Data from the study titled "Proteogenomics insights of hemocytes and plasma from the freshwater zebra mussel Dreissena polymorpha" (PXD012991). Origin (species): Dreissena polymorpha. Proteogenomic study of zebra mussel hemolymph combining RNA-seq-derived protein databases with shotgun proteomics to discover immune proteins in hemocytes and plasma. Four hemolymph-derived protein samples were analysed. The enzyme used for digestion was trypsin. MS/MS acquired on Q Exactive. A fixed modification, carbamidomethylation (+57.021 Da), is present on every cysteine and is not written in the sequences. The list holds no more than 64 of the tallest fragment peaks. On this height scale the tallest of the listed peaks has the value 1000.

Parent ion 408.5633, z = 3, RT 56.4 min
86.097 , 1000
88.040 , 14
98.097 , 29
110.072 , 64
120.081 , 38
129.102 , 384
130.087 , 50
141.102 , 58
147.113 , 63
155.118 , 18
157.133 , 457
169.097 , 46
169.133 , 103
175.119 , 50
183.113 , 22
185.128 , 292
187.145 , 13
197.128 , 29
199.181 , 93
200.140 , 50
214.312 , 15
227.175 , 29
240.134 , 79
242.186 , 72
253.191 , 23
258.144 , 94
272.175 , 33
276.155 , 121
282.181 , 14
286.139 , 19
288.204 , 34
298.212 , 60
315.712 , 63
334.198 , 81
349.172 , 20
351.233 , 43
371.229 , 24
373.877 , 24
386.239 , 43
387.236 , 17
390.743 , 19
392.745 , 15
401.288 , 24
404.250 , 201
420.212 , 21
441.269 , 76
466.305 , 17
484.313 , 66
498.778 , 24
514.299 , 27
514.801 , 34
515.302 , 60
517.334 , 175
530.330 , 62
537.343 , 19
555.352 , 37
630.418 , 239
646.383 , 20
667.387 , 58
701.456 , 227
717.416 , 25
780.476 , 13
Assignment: NIDTLHELLR (confident)
Mods: none
Theoretical neutral mass: 1222.6670 Da
Precursor mass error: +0.9 ppm
Share of listed intensity explained: 30%
Bond coverage: 8 of 9
Measured neutral mass: 1222.668 Da
Stretches of unproven order: N1-I2
Matched peaks:
86.10	immonium L/I
88.04	immonium D
110.07	immonium H
175.12	y1
200.14	a2
288.20	y2
334.20	y5++
390.74	y6++
401.29	y3
441.27	y7++
498.78	y8++
530.33	y4
667.39	y5
780.48	y6